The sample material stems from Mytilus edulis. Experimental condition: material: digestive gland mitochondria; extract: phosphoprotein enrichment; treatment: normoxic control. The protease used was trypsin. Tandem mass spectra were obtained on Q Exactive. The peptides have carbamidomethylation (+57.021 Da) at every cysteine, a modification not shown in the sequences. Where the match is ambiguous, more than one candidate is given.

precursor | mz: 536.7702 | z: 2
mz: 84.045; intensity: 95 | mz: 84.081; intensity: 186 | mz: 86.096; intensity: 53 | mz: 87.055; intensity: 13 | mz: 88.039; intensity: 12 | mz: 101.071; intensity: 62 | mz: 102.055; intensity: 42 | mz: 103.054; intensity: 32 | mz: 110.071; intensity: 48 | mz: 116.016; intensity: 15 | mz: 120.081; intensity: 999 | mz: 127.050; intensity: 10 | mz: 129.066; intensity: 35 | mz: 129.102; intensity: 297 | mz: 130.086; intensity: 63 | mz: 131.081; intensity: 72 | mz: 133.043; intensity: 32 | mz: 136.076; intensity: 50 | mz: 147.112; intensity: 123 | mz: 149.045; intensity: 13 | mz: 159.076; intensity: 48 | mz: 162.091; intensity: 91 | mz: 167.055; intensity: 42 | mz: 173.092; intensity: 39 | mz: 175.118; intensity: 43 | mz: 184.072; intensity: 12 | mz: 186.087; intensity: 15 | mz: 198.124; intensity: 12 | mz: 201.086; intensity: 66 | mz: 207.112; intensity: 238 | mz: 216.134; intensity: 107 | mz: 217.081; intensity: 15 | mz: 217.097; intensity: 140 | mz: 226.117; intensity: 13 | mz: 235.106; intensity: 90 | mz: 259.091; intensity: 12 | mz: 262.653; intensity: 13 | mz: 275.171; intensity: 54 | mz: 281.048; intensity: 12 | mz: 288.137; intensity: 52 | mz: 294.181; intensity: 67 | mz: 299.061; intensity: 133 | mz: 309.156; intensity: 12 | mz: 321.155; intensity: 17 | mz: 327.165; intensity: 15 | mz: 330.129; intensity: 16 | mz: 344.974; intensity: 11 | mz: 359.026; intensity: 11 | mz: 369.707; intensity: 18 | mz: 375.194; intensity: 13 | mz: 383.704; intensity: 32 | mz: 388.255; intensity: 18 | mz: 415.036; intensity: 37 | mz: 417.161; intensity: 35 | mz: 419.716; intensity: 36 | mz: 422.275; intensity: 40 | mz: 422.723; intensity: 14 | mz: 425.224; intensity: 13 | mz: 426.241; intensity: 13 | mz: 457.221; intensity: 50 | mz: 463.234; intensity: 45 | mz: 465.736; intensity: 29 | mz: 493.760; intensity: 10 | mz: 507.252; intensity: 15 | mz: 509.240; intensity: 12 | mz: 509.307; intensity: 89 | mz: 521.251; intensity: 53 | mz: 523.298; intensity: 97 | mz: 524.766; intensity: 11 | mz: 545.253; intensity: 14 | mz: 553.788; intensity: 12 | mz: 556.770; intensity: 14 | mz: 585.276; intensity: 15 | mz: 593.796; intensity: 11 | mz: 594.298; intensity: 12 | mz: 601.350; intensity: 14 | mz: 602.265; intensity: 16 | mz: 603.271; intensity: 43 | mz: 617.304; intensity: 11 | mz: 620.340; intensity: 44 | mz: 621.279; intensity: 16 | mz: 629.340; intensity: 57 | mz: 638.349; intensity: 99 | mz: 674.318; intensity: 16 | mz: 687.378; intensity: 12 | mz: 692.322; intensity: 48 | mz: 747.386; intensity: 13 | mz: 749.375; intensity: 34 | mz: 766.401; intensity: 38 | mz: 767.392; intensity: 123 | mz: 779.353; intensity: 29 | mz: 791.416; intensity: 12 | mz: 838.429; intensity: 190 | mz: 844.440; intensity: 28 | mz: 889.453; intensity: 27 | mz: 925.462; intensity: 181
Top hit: FSAEESKFK
Estimated probability: 99%
Modifications: none | Elemental formula: C49H73N11O16 | Error: +2.0 ppm | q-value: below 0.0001 | Precursor neutral mass: 1071.526 Da | Residues the ladder does not order: none
Explained peaks:
147.11 → y1+
294.18 → y2+
422.28 → y3+
509.31 → y4+
638.35 → y5+
767.39 → y6+
838.43 → y7+
419.72 → y7++
925.46 → y8+
463.23 → y8++
235.11 → b2+
779.35 → b7+
129.10 → y1-H2O+
130.09 → y1-NH3+
620.34 → y5-H2O+
749.38 → y6-H2O+
375.19 → y6-H2O++
217.10 → b2-H2O+
288.14 → b3-H2O+
207.11 → a2+
131.08 → internal-SA-CO
159.08 → internal-SA
173.09 → internal-AE-CO
198.12 → internal-SK-H2O
201.09 → internal-AE
216.13 → internal-SK
217.08 → internal-ES
259.09 → internal-EE
330.13 → internal-AEE
417.16 → internal-SAEE
84.05 → imm(E-H2O)
84.08 → imm(K-NH3)
102.06 → imm(E)
120.08 → imm(F)